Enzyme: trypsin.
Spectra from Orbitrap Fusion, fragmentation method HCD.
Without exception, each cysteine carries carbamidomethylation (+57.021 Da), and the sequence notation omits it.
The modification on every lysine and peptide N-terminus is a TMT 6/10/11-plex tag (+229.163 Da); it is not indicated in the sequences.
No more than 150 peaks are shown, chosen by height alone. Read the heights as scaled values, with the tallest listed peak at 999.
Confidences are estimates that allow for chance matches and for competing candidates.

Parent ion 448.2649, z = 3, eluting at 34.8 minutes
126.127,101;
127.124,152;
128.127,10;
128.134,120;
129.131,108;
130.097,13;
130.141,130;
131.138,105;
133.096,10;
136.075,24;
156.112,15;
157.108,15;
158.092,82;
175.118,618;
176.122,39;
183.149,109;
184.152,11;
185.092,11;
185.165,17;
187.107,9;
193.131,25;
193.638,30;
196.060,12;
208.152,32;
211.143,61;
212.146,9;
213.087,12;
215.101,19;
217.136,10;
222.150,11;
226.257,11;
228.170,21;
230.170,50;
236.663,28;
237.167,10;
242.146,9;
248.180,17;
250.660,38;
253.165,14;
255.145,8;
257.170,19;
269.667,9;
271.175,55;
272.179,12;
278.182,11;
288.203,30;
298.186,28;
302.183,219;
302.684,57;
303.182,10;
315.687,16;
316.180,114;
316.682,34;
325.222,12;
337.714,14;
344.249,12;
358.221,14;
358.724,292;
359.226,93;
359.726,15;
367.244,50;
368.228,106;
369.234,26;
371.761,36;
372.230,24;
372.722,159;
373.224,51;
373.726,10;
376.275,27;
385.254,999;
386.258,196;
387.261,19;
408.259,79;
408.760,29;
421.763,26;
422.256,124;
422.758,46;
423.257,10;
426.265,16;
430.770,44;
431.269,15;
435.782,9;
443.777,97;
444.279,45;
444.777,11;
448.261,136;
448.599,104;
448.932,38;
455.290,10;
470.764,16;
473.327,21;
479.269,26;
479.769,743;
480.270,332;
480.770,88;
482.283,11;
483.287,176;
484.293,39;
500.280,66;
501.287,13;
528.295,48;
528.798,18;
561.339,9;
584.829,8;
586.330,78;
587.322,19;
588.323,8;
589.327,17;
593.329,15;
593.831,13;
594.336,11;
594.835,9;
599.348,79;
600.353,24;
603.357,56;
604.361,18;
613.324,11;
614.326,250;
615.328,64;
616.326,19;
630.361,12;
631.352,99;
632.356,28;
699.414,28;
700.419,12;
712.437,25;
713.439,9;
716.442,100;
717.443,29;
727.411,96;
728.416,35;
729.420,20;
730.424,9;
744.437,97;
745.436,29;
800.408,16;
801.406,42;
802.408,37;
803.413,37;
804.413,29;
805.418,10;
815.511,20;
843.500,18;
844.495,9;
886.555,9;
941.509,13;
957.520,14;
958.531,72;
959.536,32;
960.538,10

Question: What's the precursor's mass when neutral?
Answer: The value is 1341.773 Da, the product of (m/z − 1.00728) and 3.

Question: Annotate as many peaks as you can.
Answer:
ion	m/z
reporter	126.13
reporter	127.12
reporter	128.13
reporter	128.13
reporter	129.13
reporter	130.14
reporter	131.14
y1-H2O	157.11
y1-NH3	158.09
y1	175.12
y1 iso1	176.12
int. PL-CO	183.15
int. PL-CO iso1	184.15
int. DP-CO	185.09
int. VD-CO	187.11
y3++	193.13
b1++	193.64
int. PL	211.14
int. PL iso1	212.15
int. DP	213.09
int. VD	215.10
b2++	222.15
whole tag	230.17
b3-NH3++	242.15
b3++	250.66
y2-NH3	271.18
y2-NH3 iso1	272.18
y2	288.20
b4++	316.18
b4++ iso1	316.68
y3-H2O	367.24
y3-NH3	368.23
y3-NH3 iso1	369.23
b5++	372.72
b5++ iso1	373.22
b5++ iso2	373.73
y3	385.25
y3 iso1	386.26
y3 iso2	387.26
b6++	422.26
b6++ iso1	422.76
b6++ iso2	423.26
b2-NH3	426.27
b7-H2O++	470.76
b7++	479.77
b7++ iso1	480.27
b7++ iso2	480.77
b3-NH3	483.29
b3-NH3 iso1	484.29
y4	500.28
y4 iso1	501.29
b8++	528.30
b8++ iso1	528.80
y5	599.35
y5 iso1	600.35
a4	603.36
a4 iso1	604.36
b4-NH3	614.33
b4-NH3 iso1	615.33
b4-NH3 iso2	616.33
b4	631.35
b4 iso1	632.36
y6	712.44
y6 iso1	713.44
a5	716.44
a5 iso1	717.44
b5-NH3	727.41
b5-NH3 iso1	728.42
b5-NH3 iso2	729.42
b5-NH3 iso3	730.42
b5	744.44
b5 iso1	745.44
a6	815.51
b6	843.50
b7-NH3	941.51
y9	957.52
b7	958.53
b7 iso1	959.54
b7 iso2	960.54

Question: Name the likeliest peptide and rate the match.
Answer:
1) RGGMIVDPLR (99%)

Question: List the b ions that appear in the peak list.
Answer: b1, b2, b3, b4, b5, b6, b7 and b8.